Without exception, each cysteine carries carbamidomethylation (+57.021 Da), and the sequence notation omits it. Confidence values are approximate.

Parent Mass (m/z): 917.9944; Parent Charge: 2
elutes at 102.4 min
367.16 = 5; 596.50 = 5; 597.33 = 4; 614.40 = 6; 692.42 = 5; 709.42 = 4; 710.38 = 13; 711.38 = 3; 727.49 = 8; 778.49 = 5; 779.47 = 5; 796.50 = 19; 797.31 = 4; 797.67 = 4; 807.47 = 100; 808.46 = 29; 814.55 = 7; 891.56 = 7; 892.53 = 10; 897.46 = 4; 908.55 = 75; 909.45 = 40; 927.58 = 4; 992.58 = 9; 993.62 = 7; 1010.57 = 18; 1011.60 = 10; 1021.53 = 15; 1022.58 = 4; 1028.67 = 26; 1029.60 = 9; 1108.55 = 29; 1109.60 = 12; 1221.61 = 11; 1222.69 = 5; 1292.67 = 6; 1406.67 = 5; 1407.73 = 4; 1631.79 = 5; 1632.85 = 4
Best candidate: TTLLNALSLTPGGGTAYGK
Certainty: 99%
Mods: none | Precursor mass error: -5.1 ppm | Backbone bonds with an ion: 10 of 18 | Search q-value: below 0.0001 | Source protein: ABC transporter domain-containing protein (AB1Y20_013293, A0AB34IN09) | Species: Prymnesium parvum | Residues the ladder does not order: T1-L4, G12-A16, G18-K19
Ions assigned: 367.16 -> y3+, 614.40 -> b6+, 692.42 -> y8-H2O+, 709.42 -> b7-H2O+, 710.38 -> y8+, 711.38 -> y8+ isotope, 727.49 -> b7+, 796.50 -> b8-H2O+, 797.31 -> b8-H2O+ isotope, 807.47 -> y9+, 808.46 -> y9+ isotope, 814.55 -> b8+, 891.56 -> y10-NH3+, 908.55 -> y10+, 927.58 -> b9+, 1010.57 -> b10-H2O+, 1021.53 -> y11+, 1022.58 -> y11+ isotope, 1028.67 -> b10+, 1029.60 -> b10+ isotope, 1108.55 -> y12+, 1109.60 -> y12+ isotope, 1221.61 -> y13+, 1292.67 -> y14+, 1406.67 -> y15+, 1407.73 -> y15+ isotope, 1631.79 -> b17+

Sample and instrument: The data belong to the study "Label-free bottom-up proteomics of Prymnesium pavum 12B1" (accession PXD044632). The biological material was derived from Prymnesium parvum. Sample conditions: strain: 12B1; material: lyophilized cell pellet; extract: tryptic peptides (urea/SDS lysate). The digesting enzyme was trypsin. The instrument was Orbitrap Fusion, and the fragmentation method was CID. Fragment m/z values are accurate only to about 0.5.